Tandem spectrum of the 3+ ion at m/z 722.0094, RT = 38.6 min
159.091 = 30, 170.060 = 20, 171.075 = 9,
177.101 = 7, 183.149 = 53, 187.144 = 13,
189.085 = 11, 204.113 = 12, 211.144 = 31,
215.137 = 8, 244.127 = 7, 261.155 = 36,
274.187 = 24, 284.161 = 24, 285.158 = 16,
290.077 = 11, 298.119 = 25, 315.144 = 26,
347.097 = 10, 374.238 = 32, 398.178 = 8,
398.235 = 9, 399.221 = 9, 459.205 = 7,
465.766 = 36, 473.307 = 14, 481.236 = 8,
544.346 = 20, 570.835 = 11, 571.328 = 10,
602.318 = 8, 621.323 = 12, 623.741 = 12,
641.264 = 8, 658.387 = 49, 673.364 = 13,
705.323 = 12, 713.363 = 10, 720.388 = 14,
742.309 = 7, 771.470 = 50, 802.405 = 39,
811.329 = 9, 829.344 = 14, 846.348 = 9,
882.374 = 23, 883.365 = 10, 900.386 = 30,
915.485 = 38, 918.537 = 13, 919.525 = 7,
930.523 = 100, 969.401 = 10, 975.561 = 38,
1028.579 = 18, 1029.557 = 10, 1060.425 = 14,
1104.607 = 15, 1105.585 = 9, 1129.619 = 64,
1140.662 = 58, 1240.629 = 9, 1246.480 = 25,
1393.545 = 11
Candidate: TLEHC[+57.0215]TSAC[+57.0215]EGFLNAVINK
Conf.: near certain
PTMs: carbamidomethylation on C5 and carbamidomethylation on C9
Elemental formula: C91H146N26O31S2
Monoisotopic mass: 2163.0089 Da
Precursor mass error: -1.2 ppm
Explained intensity: 36%
Bonds covered: 15 of 18
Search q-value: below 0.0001
Protein match: Phosphotyrosine protein phosphatase I domain-containing protein (NEZAVI_LOCUS10917, A0A9P0MP08)
Organism: Nezara viridula
Measured neutral mass: 2163.006 Da
Order taken from the database: T1-L2, E3-H4, N18-K19
Annotation:
187.144,a2
215.137,b2
244.127,y2-NH3
261.155,y2
374.238,y3
473.307,y4
481.236,b4
544.346,y5
623.741,b11 2+
641.264,b5
658.387,y6
742.309,b6
771.470,y7
811.329,b7-H2O
829.344,b7
846.348,b15 2+
882.374,b8-H2O
900.386,b8
918.537,y8
975.561,y9
1060.425,b9
1104.607,y10
1246.480,b11
1393.545,b12
Likely also present: WQTLIEANVDVR, charge 2, m/z 722.38; its peaks: y2 274.187, b2 315.144, y6 673.364, y7 802.405, y8 915.485, y10 1129.619

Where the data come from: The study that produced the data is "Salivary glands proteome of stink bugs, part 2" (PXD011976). This sample is of Nezara viridula origin. Salivary gland proteomes of two phytophagous stink bugs, the invasive brown marmorated stink bug and the native southern green stink bug, were characterised by LC-MS/MS to compare salivary protein functions relevant to plant-insect interactions. This part of the dataset holds the southern green stink bug sample. Conditions of this sample: material: salivary glands; sex and stage: mature female; extract: soluble protein extract, trypsin digest. Proteins were subjected to digestion with trypsin. MS used: Q Exactive Plus.